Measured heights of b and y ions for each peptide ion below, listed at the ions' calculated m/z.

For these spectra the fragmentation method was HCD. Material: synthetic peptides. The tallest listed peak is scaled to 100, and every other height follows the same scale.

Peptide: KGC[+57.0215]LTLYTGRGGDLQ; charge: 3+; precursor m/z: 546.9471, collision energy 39
147.076|100% <y1>
186.124|10% <b2>
260.160|6% <y2>
280.647|2% <b5 2+>
346.154|13% <b3>
459.238|18% <b4>
560.286|20% <b5>
575.805|2% <b10 2+>
673.370|26% <b6>
690.340|88% <b13 2+>
702.353|17% <y7>
746.882|2% <b14 2+>
803.401|25% <y8>
836.433|6% <b7>
966.464|8% <y9>
1180.596|2% <y11>

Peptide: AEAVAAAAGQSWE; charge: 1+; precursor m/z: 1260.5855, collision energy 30
201.087|21% <b2>
272.124|58% <b3>
334.140|20% <y2>
371.193|31% <b4>
421.172|20% <y3>
442.230|57% <b5>
513.267|92% <b6>
584.304|100% <b7>
655.341|42% <b8>
677.289|16% <y6>
712.362|16% <b9>
748.326|12% <y7>
927.453|10% <b11>

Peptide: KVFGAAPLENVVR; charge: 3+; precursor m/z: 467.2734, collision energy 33
175.119|47% <y1>
228.171|2% <b2>
274.187|42% <y2>
287.671|3% <b6 2+>
336.197|7% <b7 2+>
373.256|18% <y3>
375.239|1% <b3>
413.743|42% <y7 2+>
432.261|4% <b4>
449.261|1% <y8 2+>
457.261|1% <b9 2+>
487.299|64% <y4>
503.298|24% <b5>
574.335|100% <b6>
616.341|76% <y5>
671.388|3% <b7>
729.425|27% <y6>
784.472|9% <b8>
826.478|13% <y7>
913.514|2% <b9>
1027.557|1% <b10>